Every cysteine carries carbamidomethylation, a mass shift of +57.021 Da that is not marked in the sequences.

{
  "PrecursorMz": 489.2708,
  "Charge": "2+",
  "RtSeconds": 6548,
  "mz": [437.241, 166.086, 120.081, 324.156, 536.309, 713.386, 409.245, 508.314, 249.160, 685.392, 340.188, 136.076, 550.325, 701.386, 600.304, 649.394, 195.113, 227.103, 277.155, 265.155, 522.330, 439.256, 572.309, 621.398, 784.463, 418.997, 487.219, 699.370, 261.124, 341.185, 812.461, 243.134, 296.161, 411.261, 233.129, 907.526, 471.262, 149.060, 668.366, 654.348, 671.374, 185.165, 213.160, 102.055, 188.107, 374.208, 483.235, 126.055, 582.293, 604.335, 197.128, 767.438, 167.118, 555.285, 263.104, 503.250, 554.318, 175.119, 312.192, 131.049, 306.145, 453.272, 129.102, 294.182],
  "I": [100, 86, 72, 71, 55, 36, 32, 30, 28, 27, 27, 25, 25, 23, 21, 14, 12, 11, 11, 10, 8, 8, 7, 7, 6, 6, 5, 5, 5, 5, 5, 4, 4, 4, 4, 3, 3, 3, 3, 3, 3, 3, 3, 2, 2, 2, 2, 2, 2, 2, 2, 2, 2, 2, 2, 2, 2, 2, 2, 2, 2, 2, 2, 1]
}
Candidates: {"IYPPELVF": "98%"}
PTMs: none
Elemental formula: C50H72N8O12
Calculated mass: 976.5270 Da
Mass error: +0.1 ppm
Residues the ladder does not order: I1-Y2
Ions assigned: y1 = 166.09 | y2 = 265.16 | y5 = 604.34 | y6 = 701.39 | b2 = 277.16 | b3 = 374.21 | b4 = 471.26 | b5 = 600.30 | b6 = 713.39 | b7 = 812.46 | b5-H2O = 582.29 | a2 = 249.16 | a5 = 572.31 | a6 = 685.39 | a7 = 784.46 | int(PPE-H2O) = 306.15 | int(PPE) = 324.16 | int(PEL) = 340.19 | int(PPEL) = 437.24 | int(PELV) = 439.26 | int(YPPE) = 487.22 | int(PPELV) = 536.31 | immonium E = 102.06 | immonium F = 120.08 | immonium Y = 136.08

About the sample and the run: Sample details: organism: Cuerna striata; material: spermatostyles (pooled from several males); extract: SDS-PAGE gel slice, in-gel tryptic digest; fraction: gel slice 2. Protein digestion was performed with trypsin. The instrument used was Orbitrap Fusion Lumos.